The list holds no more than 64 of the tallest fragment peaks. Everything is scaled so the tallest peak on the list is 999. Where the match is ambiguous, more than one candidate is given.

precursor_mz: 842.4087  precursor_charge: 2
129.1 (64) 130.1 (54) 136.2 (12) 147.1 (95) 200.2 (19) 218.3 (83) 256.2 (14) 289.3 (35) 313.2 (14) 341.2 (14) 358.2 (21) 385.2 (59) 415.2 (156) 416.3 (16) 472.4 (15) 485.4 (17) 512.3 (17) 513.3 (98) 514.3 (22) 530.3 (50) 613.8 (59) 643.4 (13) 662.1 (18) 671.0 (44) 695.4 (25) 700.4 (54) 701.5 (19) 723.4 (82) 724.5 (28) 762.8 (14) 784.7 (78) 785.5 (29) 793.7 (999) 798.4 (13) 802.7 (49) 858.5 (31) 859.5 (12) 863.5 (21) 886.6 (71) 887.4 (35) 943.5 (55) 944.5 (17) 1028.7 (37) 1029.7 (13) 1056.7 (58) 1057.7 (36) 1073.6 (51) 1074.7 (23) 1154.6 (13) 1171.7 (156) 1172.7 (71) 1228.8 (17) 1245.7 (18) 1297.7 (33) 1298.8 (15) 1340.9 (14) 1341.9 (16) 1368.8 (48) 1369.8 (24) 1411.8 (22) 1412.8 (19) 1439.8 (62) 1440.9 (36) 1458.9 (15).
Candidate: RVEQPLYGLDGS(+79.97)AAK
Chance of being right: 99%
PTMs: phosphorylation on S12
Formula: C70H115N20O26P
Theoretical neutral mass: 1682.8029 Da
Precursor mass error: -0.0 ppm
Explained intensity: 78%
Protein match: Serine/threonine-protein kinase tousled-like 2 (TLK2, Q86UE8)
Taxon: Homo sapiens
Precursor neutral mass: 1682.803 Da
Explained peaks: 793.7 (prec-H3PO4++) | 1171.7 (b10) | 415.2 (y5-H3PO4) | 513.3 (y5) | 147.1 (y1) | 218.3 (y2) | 723.4 (b6) | 1172.7 (b10 isotope) | 886.6 (b7) | 1439.8 (b14-H3PO4) | 385.2 (b3) | 1056.7 (b9) | 700.4 (y8-H3PO4) | 1073.6 (y11-H3PO4) | 530.3 (y6-H3PO4) | 1368.8 (b13-H3PO4) | 1028.7 (a9) | 1440.9 (b14-H3PO4 isotope) | 1057.7 (b9 isotope) | 887.4 (b7 isotope) | 289.3 (y3) | 1297.7 (b12-H3PO4) | 858.5 (a7) | 724.5 (b6 isotope) | 695.4 (a6) | 1369.8 (b13-H3PO4 isotope) | 1074.7 (y11-H3PO4 isotope) | 514.3 (y5 isotope) | 358.2 (y4-H3PO4) | 863.5 (y9-H3PO4) | 701.5 (y8-H3PO4 isotope) | 416.3 (y5-H3PO4 isotope) | 1298.8 (b12-H3PO4 isotope) | 256.2 (b2) | 643.4 (y7-H3PO4)

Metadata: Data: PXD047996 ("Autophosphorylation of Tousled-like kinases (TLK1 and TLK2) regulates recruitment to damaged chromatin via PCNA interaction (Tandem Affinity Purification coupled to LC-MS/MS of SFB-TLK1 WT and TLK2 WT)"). Organism: Homo sapiens. SFB-tagged bait transfected into HEK293T; streptavidin then S-protein tandem affinity purification; short in-gel trypsin digestion; C18 nanoLC (Xselect CSH, 100 min) on Orbitrap Fusion, top-10 DDA with HCD, ion-trap MS2. The mass spectrometer was Orbitrap Fusion. Low-resolution MS/MS; allow 0.5 m/z on fragment masses.